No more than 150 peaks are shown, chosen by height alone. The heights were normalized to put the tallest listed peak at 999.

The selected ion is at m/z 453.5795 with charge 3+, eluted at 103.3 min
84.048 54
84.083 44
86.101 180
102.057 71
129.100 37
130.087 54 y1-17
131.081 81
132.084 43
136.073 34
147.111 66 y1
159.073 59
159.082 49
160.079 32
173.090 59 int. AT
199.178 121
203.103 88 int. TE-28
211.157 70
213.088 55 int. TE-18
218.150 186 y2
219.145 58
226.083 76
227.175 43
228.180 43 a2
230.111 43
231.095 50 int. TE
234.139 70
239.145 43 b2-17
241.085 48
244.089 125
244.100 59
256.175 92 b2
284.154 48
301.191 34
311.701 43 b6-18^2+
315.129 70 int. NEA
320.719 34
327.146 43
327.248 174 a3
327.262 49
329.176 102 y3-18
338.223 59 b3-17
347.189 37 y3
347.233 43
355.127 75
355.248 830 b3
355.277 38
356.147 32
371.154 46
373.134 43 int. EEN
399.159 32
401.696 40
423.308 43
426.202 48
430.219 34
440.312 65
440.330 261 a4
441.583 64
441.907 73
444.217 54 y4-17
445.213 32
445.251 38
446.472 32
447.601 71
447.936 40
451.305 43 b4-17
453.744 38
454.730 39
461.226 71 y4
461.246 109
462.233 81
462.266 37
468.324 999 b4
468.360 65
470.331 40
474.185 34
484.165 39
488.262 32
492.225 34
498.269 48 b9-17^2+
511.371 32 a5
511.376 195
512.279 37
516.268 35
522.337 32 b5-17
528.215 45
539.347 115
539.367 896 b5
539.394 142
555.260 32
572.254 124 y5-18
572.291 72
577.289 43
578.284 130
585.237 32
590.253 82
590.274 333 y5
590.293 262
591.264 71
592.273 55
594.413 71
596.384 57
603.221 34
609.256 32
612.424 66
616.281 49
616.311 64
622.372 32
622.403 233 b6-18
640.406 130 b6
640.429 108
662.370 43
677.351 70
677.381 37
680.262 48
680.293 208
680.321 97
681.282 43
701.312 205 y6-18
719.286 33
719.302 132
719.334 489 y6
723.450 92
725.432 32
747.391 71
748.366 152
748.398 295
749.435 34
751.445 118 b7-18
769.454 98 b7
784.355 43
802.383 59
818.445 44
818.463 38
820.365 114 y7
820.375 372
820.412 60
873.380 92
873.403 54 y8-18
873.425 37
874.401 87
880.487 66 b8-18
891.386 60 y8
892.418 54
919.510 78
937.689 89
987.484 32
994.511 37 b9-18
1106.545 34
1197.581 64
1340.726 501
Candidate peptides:
1. RVVIATEENEAK, confident, 99%
Elemental formula: C57H99N17O21
Intensity explained: 45%
Order taken from the database: R1-V2

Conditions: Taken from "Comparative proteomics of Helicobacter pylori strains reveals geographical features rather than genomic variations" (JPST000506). Conditions of this sample: organism: Helicobacter pylori. The digestion used trypsin.